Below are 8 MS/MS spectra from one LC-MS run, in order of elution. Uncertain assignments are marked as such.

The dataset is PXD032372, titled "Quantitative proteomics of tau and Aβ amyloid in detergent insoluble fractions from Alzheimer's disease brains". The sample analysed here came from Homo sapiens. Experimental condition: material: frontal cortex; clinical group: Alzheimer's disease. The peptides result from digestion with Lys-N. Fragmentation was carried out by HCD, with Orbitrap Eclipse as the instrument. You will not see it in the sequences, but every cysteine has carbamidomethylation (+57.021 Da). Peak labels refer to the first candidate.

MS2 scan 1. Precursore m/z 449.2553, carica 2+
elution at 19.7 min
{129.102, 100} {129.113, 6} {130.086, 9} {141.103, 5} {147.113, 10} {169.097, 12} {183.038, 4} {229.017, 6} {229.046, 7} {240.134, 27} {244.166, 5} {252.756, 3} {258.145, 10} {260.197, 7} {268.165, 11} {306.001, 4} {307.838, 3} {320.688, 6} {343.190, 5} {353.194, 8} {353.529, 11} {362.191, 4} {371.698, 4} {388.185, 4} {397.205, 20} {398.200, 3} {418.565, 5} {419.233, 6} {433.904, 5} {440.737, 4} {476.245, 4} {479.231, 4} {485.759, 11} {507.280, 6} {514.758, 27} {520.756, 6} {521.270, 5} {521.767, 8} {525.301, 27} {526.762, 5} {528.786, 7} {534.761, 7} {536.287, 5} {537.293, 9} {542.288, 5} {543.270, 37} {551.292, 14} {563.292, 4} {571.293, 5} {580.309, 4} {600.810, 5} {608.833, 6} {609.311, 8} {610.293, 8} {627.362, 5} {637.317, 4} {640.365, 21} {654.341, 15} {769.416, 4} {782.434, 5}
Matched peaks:
ion	m/z
y2	244.17
y6	640.37
y6(2+)	320.69
y7	769.42
b2	258.15
b5	525.30
b6	654.34
b7	782.43
b2-18	240.13
b6-17	637.32
precursor-17(2+)	440.74
int(PAV)	268.17
int(EPAV)	397.21
Leading candidate: KEPAVEKP
Probability: 99%
Next best: -
Elemental formula: C40H68N10O13
Monoisotopic mass: 896.4967 Da
Source protein: Neurofilament heavy polypeptide (NEFH, P12036)

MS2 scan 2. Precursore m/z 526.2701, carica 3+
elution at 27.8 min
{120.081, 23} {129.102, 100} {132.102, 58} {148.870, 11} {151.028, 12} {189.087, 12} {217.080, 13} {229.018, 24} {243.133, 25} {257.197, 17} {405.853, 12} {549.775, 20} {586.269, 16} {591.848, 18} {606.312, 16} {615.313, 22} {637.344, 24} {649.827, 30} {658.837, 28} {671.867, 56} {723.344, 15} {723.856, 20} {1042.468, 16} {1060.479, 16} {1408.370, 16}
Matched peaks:
ion	m/z
y1	132.10
b2	257.20
b2(2+)	129.10
b10(2+)	615.31
b11(2+)	658.84
b12(2+)	723.34
y2-18	243.13
b9-18(2+)	549.78
b10-18(2+)	606.31
b11-18(2+)	649.83
int(ES-28)	189.09
int(ES)	217.08
Leading candidate: KKPTRECESLSEL
Probability: 90%
Next best: -
Elemental formula: C65H113N19O24S
Monoisotopic mass: 1575.7927 Da
Source protein: Calcium/calmodulin-dependent protein kinase kinase 2 (CAMKK2, Q96RR4)

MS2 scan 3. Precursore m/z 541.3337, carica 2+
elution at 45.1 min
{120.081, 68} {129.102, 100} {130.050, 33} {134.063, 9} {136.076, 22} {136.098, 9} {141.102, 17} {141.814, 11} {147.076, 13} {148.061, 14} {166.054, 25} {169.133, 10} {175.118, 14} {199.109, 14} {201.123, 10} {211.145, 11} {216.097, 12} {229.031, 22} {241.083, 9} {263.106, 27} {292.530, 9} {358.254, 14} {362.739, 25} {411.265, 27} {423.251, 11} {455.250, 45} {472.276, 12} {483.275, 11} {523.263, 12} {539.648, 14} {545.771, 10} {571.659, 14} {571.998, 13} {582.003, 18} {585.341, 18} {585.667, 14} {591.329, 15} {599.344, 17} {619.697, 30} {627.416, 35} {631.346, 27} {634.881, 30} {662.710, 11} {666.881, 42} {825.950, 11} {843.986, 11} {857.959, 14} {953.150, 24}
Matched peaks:
ion	m/z
y1	148.06
y4	455.25
b6	627.42
b7(2+)	362.74
b8(2+)	411.27
y1-18	130.05
Leading candidate: KTKVGLPPLE
Probability: 90%
Next best: -
Elemental formula: C50H88N12O14
Monoisotopic mass: 1080.6543 Da
Source protein: Trifunctional enzyme subunit beta, mitochondrial (HADHB, P55084)

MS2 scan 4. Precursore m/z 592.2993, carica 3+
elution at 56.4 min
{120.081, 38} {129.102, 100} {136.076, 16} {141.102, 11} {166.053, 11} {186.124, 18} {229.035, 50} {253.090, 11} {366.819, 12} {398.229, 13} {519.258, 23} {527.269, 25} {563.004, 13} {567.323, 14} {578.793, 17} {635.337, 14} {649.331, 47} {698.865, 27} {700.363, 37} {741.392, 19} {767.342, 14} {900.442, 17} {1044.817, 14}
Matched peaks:
ion	m/z
y1	166.05
b6	900.44
b7(2+)	519.26
b9(2+)	649.33
b10(2+)	698.87
immonium F	120.08
immonium Y	136.08
Leading candidate: KYREWHHFLVVNM[Oxidation]
Probability: 90%
Next best: -
Elemental formula: C83H119N23O19S
Monoisotopic mass: 1773.8773 Da
Source protein: Phosphatidylethanolamine-binding protein 1 (PEBP1, P30086)

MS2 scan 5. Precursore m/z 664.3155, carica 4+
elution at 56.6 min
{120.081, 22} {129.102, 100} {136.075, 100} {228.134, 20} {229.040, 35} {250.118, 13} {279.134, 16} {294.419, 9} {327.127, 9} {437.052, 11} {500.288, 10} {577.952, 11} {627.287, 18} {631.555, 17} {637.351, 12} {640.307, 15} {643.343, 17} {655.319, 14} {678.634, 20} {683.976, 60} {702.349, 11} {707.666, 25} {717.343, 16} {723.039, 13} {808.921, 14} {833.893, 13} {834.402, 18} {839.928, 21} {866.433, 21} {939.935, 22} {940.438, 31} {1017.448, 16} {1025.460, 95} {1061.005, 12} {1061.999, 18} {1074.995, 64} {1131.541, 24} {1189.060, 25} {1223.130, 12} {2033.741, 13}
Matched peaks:
ion	m/z
y2	279.13
b13(2+)	833.89
b15(2+)	939.94
b17(2+)	1025.46
b17(3+)	683.98
b18(2+)	1075.00
b19(2+)	1131.54
int(PDN)	327.13
immonium Y	136.08
b13(2+) 13C	834.40
b15(2+) 13C	940.44
Leading candidate: KNDVCRPGRYYEQPDNGVLNYP
Probability: 90%
Next best: -
Elemental formula: C115H172N34O37S
Monoisotopic mass: 2653.2343 Da
Source protein: Sodium/potassium-transporting ATPase subunit beta-2 (ATP1B2, P14415)

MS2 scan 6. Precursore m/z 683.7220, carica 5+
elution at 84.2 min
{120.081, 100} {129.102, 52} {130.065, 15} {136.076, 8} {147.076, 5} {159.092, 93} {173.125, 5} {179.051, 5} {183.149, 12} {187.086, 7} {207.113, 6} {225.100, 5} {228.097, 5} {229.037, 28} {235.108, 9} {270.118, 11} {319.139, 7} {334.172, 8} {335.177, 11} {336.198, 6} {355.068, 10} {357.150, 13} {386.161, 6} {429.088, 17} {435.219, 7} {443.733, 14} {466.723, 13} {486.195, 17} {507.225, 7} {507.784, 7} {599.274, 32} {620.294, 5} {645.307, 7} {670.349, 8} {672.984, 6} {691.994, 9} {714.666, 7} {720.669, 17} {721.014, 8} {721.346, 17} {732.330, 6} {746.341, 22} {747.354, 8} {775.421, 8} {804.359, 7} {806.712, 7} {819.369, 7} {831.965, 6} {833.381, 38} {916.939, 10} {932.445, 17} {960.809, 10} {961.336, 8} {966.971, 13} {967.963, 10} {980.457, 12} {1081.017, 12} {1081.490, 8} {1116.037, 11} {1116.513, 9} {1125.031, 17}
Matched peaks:
ion	m/z
y2	270.12
y3	357.15
y4	486.20
y5	599.27
y6	746.34
y7	833.38
y8	980.46
b7	819.37
b8	932.45
b8(2+)	466.72
b10	1116.51
b17(2+)	966.97
b21(2+)	1125.03
b20-17(2+)	1081.02
b21-18(2+)	1116.04
int(FS-28)	207.11
int(FS)	235.11
immonium F	120.08
immonium W	159.09
Leading candidate: KSACKEDIPSEKSEEITTGSAWFSFLESHN
Probability: 90%
Next best: -
Elemental formula: C148H224N38O53S
Monoisotopic mass: 3413.5722 Da
Source protein: Astrocytic phosphoprotein PEA-15 (PEA15, Q15121)

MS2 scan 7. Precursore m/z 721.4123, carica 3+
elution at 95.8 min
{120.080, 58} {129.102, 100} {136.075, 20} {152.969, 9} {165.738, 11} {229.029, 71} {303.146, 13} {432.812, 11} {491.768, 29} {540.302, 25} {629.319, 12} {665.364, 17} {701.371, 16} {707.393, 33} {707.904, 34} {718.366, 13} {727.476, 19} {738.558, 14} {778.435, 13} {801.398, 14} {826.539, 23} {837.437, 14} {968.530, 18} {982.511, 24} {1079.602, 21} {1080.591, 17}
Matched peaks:
ion	m/z
y2	303.15
y9(2+)	491.77
y10	1079.60
y10(2+)	540.30
b7	727.48
b8	826.54
immonium F	120.08
Leading candidate: KALSITLVQEPPPVSTVVHF
Probability: 90%
Next best: -
Elemental formula: C101H164N24O28
Monoisotopic mass: 2161.2147 Da
Source protein: Tensin-3 (TNS3, Q68CZ2)

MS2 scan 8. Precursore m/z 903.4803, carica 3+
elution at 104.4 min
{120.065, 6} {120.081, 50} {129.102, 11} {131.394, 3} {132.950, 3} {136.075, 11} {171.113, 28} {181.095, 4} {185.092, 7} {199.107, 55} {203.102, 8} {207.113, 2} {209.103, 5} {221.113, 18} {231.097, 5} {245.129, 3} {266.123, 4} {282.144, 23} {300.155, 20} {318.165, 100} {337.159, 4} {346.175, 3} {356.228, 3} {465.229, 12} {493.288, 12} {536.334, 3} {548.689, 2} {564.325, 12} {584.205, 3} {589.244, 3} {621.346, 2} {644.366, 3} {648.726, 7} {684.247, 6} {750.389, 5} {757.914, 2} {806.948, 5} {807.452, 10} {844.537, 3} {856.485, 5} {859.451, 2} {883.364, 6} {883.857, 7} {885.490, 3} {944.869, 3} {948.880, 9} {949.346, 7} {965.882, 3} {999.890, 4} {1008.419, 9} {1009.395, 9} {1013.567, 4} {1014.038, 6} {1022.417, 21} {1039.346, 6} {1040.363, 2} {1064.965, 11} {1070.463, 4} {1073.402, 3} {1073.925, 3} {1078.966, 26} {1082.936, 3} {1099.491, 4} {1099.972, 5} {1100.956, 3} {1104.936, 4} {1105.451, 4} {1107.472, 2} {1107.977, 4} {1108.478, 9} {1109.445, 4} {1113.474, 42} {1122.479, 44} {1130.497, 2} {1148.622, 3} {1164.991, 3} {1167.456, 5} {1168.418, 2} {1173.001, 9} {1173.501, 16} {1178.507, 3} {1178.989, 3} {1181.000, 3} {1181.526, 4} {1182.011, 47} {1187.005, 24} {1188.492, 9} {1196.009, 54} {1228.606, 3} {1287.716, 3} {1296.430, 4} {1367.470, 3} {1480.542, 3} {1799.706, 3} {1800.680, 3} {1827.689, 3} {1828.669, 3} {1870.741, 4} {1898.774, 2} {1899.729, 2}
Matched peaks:
ion	m/z
y1	120.07
b7	844.54
b11	1287.72
b11(2+)	644.37
b14(2+)	806.95
b15(2+)	856.49
y4-18	465.23
b3-17	346.18
immonium F	120.08
immonium Y	136.08
b14(2+) 13C	807.45
Leading candidate: KFSIRLVPNMTPEVVGEQVTSYLT
Probability: 60%
Next best: other, 40%